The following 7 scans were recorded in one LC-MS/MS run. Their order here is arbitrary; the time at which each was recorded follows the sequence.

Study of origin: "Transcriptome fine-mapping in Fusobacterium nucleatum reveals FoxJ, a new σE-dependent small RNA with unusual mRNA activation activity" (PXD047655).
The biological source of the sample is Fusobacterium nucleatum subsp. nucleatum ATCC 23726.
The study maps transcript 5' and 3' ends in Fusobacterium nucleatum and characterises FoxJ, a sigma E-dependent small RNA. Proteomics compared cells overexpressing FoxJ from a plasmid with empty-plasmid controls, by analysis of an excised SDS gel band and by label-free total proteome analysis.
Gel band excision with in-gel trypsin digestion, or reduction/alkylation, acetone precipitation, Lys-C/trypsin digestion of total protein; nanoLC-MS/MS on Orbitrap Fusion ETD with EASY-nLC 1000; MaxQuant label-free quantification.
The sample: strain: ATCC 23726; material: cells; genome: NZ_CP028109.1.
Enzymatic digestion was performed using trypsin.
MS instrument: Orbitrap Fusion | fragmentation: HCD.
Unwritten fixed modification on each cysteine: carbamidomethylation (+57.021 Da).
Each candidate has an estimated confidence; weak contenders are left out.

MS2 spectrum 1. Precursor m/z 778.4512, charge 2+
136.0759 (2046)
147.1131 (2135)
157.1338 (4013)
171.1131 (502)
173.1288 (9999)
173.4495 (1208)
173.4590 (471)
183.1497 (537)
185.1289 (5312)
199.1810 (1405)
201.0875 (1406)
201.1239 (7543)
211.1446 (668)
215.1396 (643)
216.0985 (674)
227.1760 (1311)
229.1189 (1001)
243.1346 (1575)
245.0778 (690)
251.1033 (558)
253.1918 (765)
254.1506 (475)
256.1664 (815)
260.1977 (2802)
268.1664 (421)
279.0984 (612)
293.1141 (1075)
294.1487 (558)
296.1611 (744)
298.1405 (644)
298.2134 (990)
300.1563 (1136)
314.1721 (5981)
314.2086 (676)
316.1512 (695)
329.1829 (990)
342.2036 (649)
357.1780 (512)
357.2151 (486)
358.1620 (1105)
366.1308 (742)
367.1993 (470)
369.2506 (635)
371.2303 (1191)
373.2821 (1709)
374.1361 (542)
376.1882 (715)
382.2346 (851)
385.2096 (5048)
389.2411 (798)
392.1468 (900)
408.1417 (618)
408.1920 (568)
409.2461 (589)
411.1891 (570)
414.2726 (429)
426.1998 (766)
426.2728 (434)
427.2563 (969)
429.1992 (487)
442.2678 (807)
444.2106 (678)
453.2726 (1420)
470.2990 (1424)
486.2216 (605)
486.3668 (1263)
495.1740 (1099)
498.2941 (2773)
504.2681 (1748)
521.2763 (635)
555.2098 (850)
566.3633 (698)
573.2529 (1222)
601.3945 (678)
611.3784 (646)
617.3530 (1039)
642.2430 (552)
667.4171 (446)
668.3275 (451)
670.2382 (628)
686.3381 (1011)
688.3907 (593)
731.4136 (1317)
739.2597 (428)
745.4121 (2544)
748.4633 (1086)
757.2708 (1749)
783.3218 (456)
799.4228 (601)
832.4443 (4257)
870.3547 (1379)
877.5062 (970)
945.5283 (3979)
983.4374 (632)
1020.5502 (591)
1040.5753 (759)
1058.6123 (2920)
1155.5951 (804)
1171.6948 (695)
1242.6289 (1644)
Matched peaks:
mz,ion
147.1131,y(1) +K
260.1977,y(2) +I
389.2411,y(3) +E
504.2681,y(4) +D
617.3530,y(5) +L
688.3907,y(6) +A
745.4121,y(7) +G
832.4443,y(8) +S
945.5283,y(9) +L
1058.6123,y(10) +I
1171.6948,y(11) +L
185.1289,b(2) +AL
314.1721,b(3) +E
385.2096,b(4) +A
498.2941,b(5) +L
611.3784,b(6) +I
371.2303,y(3)-H2O
296.1611,b(3)-H2O
367.1993,b(4)-H2O
157.1338,a(2)
357.2151,a(4)
470.2990,a(5)
216.0985,internal SGA
298.2134,internal ALI
300.1563,internal ALD
329.1829,internal LSGA
357.1780,internal GALD
358.1620,internal LDE
427.2563,internal LEAL
429.1992,internal ALDE
Likeliest peptide: ALEALILSGALDEIK, probability 99%
Looks chimeric with: SLISDYEFDILLK (2+, m/z 778.42): b(2) 201.1239, b(3) 314.2086, y(3) 373.2821, y(4) 486.3668, y(5) 601.3945, y(6) 748.4633, y(7) 877.5062, y(8) 1040.5753, y(9) 1155.5951, y(10) 1242.6289
RT (min): 123.8

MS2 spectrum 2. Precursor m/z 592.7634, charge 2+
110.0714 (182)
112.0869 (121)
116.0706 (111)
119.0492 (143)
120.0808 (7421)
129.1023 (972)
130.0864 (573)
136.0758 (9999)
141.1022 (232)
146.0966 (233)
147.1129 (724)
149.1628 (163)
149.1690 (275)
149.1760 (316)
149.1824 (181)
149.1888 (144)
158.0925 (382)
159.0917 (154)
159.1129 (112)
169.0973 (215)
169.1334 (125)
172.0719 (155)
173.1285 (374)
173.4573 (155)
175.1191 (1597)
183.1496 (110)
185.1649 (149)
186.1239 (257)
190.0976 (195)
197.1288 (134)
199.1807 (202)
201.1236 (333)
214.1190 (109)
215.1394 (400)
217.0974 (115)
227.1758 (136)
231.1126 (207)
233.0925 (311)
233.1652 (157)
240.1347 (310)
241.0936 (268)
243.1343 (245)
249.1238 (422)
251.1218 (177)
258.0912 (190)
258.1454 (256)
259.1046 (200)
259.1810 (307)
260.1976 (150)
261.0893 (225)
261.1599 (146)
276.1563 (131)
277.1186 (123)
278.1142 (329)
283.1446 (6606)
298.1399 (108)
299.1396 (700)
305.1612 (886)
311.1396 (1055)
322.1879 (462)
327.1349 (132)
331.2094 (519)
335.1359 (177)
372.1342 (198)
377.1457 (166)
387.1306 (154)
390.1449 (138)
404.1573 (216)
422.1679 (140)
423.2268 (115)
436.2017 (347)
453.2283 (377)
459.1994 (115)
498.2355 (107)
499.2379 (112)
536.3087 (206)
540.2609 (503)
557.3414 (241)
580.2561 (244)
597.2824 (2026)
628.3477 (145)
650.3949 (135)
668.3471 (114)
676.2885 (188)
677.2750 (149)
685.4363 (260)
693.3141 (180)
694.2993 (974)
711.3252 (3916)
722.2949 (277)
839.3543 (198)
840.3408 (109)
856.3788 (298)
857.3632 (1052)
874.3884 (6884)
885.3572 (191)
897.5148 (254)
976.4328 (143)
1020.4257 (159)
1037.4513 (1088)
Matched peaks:
mz,ion
175.1191,y(1) +R
322.1879,y(2) +F
453.2283,y(3) +M
540.2609,y(4) +S
597.2824,y(5) +G
711.3252,y(6) +N
874.3884,y(7) +Y
1037.4513,y(8) +Y
311.1396,b(2) +FY
158.0925,y(1)-NH3
305.1612,y(2)-NH3
436.2017,y(3)-NH3
580.2561,y(5)-NH3
693.3141,y(6)-H2O
694.2993,y(6)-NH3
856.3788,y(7)-H2O
857.3632,y(7)-NH3
1020.4257,y(8)-NH3
283.1446,a(2)
172.0719,internal NG
241.0936,internal NGS-H2O
259.1046,internal NGS
278.1142,internal YN
299.1396,internal YY-CO
327.1349,internal YY
335.1359,internal YNG
390.1449,internal NGSM
422.1679,internal YNGS
112.0869,R-NH3 immonium
120.0808,F immonium
136.0758,Y immonium
Likeliest peptide: FYYNGSMFR, probability 99%
RT (min): 81.9

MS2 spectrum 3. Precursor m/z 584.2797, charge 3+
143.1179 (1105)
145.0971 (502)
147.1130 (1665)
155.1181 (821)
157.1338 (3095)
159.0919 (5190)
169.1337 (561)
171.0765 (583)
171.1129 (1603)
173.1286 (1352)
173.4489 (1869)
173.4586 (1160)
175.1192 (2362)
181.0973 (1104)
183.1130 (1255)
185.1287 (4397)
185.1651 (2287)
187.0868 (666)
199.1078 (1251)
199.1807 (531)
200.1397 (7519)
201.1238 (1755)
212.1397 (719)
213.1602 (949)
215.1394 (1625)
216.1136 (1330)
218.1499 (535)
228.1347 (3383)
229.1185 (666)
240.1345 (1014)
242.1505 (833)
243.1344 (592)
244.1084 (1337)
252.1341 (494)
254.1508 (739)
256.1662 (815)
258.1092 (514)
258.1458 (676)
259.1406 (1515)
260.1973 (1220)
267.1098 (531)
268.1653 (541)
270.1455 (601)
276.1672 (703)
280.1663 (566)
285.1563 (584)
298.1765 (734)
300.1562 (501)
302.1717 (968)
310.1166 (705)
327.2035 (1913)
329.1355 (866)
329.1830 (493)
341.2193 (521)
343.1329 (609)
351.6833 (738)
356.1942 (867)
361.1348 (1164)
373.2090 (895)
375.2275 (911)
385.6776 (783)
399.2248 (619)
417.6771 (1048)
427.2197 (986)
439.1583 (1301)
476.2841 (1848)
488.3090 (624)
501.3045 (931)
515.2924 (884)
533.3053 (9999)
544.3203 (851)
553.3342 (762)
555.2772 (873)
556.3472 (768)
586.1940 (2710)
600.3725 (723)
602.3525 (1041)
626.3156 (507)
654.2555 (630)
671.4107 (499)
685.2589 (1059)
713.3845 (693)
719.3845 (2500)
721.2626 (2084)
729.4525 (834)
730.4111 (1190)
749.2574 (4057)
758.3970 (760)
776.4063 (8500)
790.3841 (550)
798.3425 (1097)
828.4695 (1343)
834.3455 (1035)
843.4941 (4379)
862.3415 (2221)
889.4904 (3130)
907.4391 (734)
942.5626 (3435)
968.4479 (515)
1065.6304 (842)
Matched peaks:
mz,ion
175.1192,y(1) +R
276.1672,y(2) +T
476.2841,y(4) +TV
533.3053,y(5) +G
719.3845,y(6) +W
776.4063,y(7) +G
889.4904,y(8) +L
310.1166,b(3) +GDH
439.1583,b(4) +E
586.1940,b(5) +M[+15.9949]
749.2574,b(6) +Y
862.3415,b(7) +L
259.1406,y(2)-NH3
515.2924,y(5)-H2O
351.6833,y(6)-NH3 2+
758.3970,y(7)-H2O
685.2589,b(6)-CH4SO
798.3425,b(7)-CH4SO
968.4479,b(9)-CH4SO
721.2626,a(6)
834.3455,a(7)
240.1345,internal GTV-H2O
258.1458,internal GTV
302.1717,internal TVT
159.0919,W immonium
Likeliest peptide: GDHEM[+15.9949]YLLGWGTVTR, probability 99%
RT (min): 88.4

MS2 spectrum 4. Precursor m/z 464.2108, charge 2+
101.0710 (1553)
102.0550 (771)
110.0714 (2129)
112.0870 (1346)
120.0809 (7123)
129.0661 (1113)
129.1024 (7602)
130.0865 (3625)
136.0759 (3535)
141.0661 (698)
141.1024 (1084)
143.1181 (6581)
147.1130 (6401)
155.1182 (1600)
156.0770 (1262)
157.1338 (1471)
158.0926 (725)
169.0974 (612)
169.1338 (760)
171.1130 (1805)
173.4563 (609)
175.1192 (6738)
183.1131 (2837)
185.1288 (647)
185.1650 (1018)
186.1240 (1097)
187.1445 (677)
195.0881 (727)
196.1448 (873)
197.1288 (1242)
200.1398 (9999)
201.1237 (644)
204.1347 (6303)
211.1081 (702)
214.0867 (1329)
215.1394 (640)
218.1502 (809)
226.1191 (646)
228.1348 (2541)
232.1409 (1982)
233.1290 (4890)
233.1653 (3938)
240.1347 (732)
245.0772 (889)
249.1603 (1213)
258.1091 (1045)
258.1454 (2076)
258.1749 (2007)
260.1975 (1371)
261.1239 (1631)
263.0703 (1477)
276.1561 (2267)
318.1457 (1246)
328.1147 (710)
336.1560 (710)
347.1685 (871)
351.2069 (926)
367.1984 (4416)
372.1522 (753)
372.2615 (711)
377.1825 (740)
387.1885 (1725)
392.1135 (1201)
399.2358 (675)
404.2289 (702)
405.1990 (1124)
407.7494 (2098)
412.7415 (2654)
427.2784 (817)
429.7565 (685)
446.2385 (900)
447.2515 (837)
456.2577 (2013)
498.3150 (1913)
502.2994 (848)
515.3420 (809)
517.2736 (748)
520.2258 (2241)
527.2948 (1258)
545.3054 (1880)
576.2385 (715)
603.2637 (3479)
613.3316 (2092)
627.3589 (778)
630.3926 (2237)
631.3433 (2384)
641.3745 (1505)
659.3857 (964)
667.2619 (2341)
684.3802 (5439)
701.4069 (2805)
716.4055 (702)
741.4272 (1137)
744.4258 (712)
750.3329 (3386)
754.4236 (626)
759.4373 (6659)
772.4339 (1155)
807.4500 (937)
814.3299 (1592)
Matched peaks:
mz,ion
147.1130,y(1) +K
276.1561,y(2) +E
405.1990,y(3) +E
520.2258,y(4) +D
667.2619,y(5) +M[+15.9949]
814.3299,y(6) +F
129.1024,y(1)-H2O
130.0865,y(1)-NH3
258.1454,y(2)-H2O
387.1885,y(3)-H2O
603.2637,y(5)-CH4SO
750.3329,y(6)-CH4SO
233.1653,a(2)
102.0550,E immonium
120.0809,F immonium
Likeliest peptide: LFM[+15.9949]DEEK, probability 99%
RT (min): 41.3

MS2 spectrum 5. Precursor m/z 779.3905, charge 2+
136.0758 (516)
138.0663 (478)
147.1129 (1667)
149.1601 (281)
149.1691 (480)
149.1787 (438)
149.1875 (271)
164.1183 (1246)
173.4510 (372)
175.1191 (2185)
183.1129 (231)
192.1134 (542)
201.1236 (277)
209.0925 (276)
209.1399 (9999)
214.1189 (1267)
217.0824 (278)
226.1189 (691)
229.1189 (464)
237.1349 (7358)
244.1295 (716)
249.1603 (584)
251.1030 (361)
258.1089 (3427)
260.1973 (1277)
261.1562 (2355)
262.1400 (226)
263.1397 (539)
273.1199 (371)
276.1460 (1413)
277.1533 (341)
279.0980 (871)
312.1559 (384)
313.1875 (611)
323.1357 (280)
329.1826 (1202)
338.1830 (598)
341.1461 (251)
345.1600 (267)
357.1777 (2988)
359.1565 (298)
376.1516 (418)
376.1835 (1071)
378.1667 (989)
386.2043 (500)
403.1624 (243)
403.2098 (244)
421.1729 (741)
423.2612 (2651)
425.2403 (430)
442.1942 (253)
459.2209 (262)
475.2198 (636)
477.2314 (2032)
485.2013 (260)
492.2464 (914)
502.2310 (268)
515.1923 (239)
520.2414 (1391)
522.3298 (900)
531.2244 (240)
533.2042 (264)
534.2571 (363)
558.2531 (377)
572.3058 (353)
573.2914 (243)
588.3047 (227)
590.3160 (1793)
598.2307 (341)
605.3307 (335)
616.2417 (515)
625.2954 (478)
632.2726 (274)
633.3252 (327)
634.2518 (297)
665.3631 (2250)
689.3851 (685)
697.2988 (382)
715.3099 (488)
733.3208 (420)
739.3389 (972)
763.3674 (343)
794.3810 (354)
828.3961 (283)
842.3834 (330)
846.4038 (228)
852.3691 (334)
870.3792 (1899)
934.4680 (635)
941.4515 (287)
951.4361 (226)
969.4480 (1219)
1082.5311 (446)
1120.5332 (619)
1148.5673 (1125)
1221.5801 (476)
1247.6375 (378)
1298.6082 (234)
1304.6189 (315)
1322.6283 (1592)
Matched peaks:
mz,ion
147.1129,y(1) +K
261.1562,y(2) +N
237.1349,b(2) +HV
338.1830,b(3) +T
625.2954,b(6) +TGE
739.3389,b(8) +GG
870.3792,b(9) +M
969.4480,b(10) +V
1082.5311,b(11) +L
244.1295,y(2)-NH3
459.2209,y(4)-NH3
572.3058,y(5)-NH3
1304.6189,y(13)-NH3
852.3691,b(9)-H2O
951.4361,b(10)-H2O
209.1399,a(2)
842.3834,a(9)
941.4515,a(10)
329.1826,internal LTN
345.1600,internal GGMV
Likeliest peptide: HVTTGEGGMVLTNNK, probability 99%
RT (min): 48.0

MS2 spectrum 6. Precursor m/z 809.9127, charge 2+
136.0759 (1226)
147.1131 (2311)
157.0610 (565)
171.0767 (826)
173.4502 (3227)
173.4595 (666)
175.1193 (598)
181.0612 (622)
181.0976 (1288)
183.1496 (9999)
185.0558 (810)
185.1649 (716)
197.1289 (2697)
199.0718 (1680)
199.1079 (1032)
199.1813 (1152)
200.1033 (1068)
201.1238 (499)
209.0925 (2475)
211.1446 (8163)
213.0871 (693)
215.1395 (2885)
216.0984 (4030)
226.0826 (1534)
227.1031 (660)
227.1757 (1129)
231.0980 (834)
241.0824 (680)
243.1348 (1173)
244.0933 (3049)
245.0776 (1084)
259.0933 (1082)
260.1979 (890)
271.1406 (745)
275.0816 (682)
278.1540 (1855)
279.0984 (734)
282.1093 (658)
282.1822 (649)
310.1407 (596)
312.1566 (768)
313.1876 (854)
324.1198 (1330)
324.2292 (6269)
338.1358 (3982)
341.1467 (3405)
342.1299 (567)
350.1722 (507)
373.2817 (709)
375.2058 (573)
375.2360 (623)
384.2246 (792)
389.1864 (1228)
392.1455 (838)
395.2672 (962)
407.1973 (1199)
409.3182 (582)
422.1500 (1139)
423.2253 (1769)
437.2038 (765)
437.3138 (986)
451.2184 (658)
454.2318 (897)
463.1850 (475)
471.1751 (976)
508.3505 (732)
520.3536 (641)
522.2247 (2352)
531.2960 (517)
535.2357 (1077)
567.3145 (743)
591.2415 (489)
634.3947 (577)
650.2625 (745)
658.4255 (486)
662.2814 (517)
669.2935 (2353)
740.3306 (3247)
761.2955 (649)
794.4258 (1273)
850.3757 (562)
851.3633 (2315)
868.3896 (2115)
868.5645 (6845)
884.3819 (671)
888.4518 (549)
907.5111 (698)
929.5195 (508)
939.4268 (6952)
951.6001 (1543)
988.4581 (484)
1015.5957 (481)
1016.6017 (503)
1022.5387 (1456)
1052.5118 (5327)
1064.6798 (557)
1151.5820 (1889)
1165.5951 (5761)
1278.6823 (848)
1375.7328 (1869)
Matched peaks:
mz,ion
147.1131,y(1) +K
278.1540,y(2) +M
407.1973,y(3) +E
522.2247,y(4) +D
669.2935,y(5) +F
740.3306,y(6) +A
868.3896,y(7) +Q
939.4268,y(8) +A
1052.5118,y(9) +L
1165.5951,y(10) +L
1278.6823,y(11) +I
1375.7328,y(12) +P
244.0933,b(2) +NE
341.1467,b(3) +P
454.2318,b(4) +I
567.3145,b(5) +L
389.1864,y(3)-H2O
850.3757,y(7)-H2O
851.3633,y(7)-NH3
226.0826,b(2)-H2O
324.1198,b(3)-NH3
437.2038,b(4)-NH3
216.0984,a(2)
271.1406,internal AQA
313.1876,internal LAQ
324.2292,internal PIL
384.2246,internal LAQA
392.1455,internal FDE
437.3138,internal PILL
463.1850,internal AFDE
508.3505,internal PILLA
Likeliest peptide: NEPILLAQAFDEMK, probability 99%
Looks chimeric with: EPEIEDLCNFLIK (2+, m/z 810.40): b(2) 227.1031, y(2) 260.1979, y(3) 373.2817, y(4) 520.3536, y(5) 634.3947, y(6) 794.4258, y(7) 907.5111, y(8) 1022.5387, y(9) 1151.5820
RT (min): 115.4

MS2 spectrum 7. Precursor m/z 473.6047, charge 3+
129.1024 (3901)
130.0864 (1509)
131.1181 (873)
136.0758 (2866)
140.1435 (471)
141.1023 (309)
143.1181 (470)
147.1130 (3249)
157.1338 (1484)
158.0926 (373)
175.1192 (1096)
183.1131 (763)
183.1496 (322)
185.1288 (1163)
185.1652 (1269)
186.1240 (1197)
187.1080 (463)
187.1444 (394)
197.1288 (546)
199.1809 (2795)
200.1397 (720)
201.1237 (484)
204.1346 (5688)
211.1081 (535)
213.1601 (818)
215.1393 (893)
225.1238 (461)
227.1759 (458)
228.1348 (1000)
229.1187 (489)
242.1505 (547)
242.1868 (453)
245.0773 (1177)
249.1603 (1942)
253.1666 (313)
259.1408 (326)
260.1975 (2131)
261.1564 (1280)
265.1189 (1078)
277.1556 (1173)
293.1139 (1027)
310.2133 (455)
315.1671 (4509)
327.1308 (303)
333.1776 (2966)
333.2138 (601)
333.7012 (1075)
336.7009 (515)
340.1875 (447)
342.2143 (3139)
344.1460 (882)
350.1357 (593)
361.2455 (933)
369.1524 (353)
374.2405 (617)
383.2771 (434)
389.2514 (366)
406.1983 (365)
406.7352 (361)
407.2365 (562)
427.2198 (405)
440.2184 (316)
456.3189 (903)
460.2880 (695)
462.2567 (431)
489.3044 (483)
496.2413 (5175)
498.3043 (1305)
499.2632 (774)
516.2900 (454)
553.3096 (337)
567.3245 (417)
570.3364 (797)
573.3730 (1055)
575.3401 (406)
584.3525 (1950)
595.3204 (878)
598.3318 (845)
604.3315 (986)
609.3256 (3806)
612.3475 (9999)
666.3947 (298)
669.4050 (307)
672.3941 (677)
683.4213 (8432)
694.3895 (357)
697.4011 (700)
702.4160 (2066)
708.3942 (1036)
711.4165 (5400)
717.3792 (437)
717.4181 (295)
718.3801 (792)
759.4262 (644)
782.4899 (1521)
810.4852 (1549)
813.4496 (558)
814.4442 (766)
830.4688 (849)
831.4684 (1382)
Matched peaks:
mz,ion
147.1130,y(1) +K
204.1346,y(2) +G
333.1776,y(3) +E
496.2413,y(4) +Y
609.3256,y(5) +I
708.3942,y(6) +V
227.1759,b(2) +IL
383.2771,b(3) +R
498.3043,b(4) +D
612.3475,b(5) +N
711.4165,b(6) +V
810.4852,b(7) +V
129.1024,y(1)-H2O
130.0864,y(1)-NH3
186.1240,y(2)-H2O
187.1080,y(2)-NH3
315.1671,y(3)-H2O
595.3204,b(5)-NH3
694.3895,b(6)-NH3
199.1809,a(2)
584.3525,a(5)
683.4213,a(6)
782.4899,a(7)
185.1652,internal VI-CO
213.1601,internal VI
249.1603,internal IY-CO
265.1189,internal YE-CO
277.1556,internal IY
293.1139,internal YE
350.1357,internal YEG
406.1983,internal IYE
499.2632,internal LRDN
136.0758,Y immonium
Likeliest peptide: ILRDNVVIYEGK, probability 99%
RT (min): 62.3